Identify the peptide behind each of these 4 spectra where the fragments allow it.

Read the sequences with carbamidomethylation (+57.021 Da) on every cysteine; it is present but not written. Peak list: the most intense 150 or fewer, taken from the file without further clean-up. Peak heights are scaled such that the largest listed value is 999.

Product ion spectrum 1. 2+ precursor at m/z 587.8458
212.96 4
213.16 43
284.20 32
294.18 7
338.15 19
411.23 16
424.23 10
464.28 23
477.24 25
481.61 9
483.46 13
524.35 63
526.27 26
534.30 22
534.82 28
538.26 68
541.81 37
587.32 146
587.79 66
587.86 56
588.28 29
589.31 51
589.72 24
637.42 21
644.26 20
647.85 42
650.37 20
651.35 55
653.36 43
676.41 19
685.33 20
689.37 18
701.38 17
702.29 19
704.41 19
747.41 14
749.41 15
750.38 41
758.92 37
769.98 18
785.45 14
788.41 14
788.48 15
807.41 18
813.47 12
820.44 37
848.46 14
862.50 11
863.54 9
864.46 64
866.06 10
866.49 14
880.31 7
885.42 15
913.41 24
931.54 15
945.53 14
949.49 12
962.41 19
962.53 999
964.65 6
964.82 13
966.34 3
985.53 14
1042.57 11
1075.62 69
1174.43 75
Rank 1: VLPK(+86.04)LFESR
Probability: 90%
Runners-up: none
Mods: hydroxyisobutyrylation on K4
Precursor mass error: +1.1 ppm
Intensity explained: 49%
Order not shown by the fragments: P3-K4, F6-R9
Fragment annotation:
mz,ion
962.53,y7
1075.62,y8
538.26,y4
524.35,b4
651.35,y5
213.16,b2
477.24,int LFES
637.42,b5
848.46,y6-NH3
424.23,y6-H2O²⁺

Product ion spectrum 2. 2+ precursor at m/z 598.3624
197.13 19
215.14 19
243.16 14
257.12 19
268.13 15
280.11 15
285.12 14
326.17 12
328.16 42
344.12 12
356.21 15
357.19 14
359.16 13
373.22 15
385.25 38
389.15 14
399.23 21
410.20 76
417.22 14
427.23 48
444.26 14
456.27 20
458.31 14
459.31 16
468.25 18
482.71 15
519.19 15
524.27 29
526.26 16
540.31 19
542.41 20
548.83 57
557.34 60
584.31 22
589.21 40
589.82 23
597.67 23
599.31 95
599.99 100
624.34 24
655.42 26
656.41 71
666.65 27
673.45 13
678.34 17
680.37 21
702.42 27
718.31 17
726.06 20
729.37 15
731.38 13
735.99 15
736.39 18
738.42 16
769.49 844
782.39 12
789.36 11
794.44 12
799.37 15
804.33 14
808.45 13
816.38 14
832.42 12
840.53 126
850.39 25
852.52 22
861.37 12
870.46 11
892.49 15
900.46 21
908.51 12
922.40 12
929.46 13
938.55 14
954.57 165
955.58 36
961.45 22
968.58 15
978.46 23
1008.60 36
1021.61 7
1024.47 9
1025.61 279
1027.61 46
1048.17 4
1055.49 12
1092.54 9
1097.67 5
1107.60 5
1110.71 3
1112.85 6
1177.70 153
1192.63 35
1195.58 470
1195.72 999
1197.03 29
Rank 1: VAANAPK(+86.04)GILR
Probability: 90%
Runners-up: none
Mods: hydroxyisobutyrylation on K7
Precursor mass error: +1.5 ppm
Intensity explained: 56%
Order not shown by the fragments: P6-K7, G8-I9
Fragment annotation:
mz,ion
1195.72,parent
769.49,y6
1025.61,y9
954.57,y8
840.53,y7
410.20,b5-NH3
548.83,y10²⁺
427.23,b5
328.16,int AANA
385.25,y6²⁺
1008.60,y9-NH3
655.42,y5-NH3
540.31,y10-NH3²⁺
257.12,int AAN
738.42,b7
458.31,y4
908.51,b9
1021.61,b10

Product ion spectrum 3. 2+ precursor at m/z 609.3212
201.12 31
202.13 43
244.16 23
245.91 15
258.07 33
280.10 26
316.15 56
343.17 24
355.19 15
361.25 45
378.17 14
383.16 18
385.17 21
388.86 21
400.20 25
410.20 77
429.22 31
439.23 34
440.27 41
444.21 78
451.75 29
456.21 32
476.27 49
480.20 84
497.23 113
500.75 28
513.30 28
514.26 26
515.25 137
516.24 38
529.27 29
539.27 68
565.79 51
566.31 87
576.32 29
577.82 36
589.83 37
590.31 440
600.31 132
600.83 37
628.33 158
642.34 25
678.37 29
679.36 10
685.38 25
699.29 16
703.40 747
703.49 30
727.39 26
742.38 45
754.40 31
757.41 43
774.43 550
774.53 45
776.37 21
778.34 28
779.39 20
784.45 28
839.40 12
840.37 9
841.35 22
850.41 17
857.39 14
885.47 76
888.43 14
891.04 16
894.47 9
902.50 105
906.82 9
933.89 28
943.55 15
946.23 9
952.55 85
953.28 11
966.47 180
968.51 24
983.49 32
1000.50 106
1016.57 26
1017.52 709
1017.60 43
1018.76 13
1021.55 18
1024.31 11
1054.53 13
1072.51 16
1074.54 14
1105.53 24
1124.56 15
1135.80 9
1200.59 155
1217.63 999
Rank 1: SLDQAINDK(+86.04)K
Probability: 80%
Runners-up: SLDQAINDKK(+86.04) (5%)
Fragment annotation, assuming the first:
mz,ion
1217.63,parent
703.40,y5
1017.52,y8
774.43,y6
590.31,y4
628.33,b6
515.25,b5
600.31,parent-H2O²⁺
497.23,b5-H2O
1000.50,y8-NH3
902.50,y7
444.21,b4
885.47,y7-NH3
316.15,b3
476.27,y3
742.38,b7
361.25,y2
757.41,y6-NH3
201.12,b2
451.75,y7²⁺
500.75,y8-NH3²⁺
685.38,y5-H2O
857.39,b8
839.40,b8-H2O
840.37,b8-NH3

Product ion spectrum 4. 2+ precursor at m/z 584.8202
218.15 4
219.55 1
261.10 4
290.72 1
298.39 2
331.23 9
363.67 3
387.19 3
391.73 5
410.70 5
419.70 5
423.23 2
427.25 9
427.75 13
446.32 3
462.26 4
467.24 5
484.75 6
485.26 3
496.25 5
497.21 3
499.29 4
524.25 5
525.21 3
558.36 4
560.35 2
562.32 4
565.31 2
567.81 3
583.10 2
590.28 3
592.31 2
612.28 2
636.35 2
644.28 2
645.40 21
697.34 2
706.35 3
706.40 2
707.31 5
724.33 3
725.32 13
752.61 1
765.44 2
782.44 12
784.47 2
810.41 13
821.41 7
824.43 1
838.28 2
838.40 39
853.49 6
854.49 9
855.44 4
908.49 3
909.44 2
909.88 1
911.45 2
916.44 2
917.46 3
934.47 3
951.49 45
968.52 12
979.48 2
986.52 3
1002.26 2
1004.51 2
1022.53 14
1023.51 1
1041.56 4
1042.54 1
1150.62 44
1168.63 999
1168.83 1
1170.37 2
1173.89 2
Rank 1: K(+72.02)DAHSNLLAK
Probability: 40%
Runners-up: none
Fragment annotation:
mz,ion
1168.63,parent
951.49,b8
838.40,b7
645.40,y6
1022.53,b9
725.32,b6
810.41,a7
968.52,y9
782.44,y7
427.25,y8²⁺
331.23,y3
853.49,y8
707.31,b6-H2O
419.70,b7²⁺
496.25,a4
524.25,b4
467.24,b8-H2O²⁺
391.73,y7²⁺
410.70,b7-H2O²⁺
558.36,y5
218.15,y2
934.47,b8-NH3
387.19,b3
765.44,y7-NH3
1004.51,b9-H2O

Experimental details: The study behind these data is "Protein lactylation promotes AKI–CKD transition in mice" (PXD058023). The sample was sourced from Mus musculus. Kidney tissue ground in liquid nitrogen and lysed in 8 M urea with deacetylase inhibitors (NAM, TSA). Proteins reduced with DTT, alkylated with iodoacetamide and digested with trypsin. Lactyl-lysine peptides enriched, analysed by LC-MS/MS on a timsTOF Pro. Protein digestion was performed with trypsin. Mass spectrometer: timsTOF Pro. These are deconvoluted peaks, so an ion of higher charge, the precursor included, can appear at its 1+ m/z.